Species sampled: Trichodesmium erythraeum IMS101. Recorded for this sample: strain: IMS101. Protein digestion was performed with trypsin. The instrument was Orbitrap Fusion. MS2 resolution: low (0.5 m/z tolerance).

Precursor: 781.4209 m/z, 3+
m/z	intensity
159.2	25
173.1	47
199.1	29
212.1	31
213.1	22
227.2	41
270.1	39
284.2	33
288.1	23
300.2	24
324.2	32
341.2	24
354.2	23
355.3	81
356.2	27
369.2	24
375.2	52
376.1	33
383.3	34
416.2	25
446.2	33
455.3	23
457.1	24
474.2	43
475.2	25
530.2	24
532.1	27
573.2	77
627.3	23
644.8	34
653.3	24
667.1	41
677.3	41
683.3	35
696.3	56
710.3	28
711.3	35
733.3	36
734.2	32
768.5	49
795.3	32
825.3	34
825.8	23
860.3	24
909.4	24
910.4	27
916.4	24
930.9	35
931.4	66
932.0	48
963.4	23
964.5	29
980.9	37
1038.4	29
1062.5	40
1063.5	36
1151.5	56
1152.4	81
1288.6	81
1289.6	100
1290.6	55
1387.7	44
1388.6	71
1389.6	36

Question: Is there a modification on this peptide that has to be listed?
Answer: No reportable modification.

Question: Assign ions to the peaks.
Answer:
| m/z | ion |
|---|---|
| 1288.6 | y10 |
| 931.4 | y15 2+ |
| 1151.5 | y9 |
| 1387.7 | y11 |
| 270.1 | b3 |
| 980.9 | y16 2+ |
| 825.3 | y13 2+ |
| 644.8 | y10 2+ |
| 383.3 | b4 |
| 795.3 | y6 |
| 964.5 | b17 2+ |
| 1038.4 | y8 |
| 416.2 | y3 |
| 909.4 | y7 |
| 653.3 | b12 2+ |
| 288.1 | y2 |
| 455.3 | y7 2+ |

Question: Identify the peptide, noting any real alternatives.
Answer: VGLIVPNYVVHLENSYEQLR
Confidence in the match: 99%
Could also be: none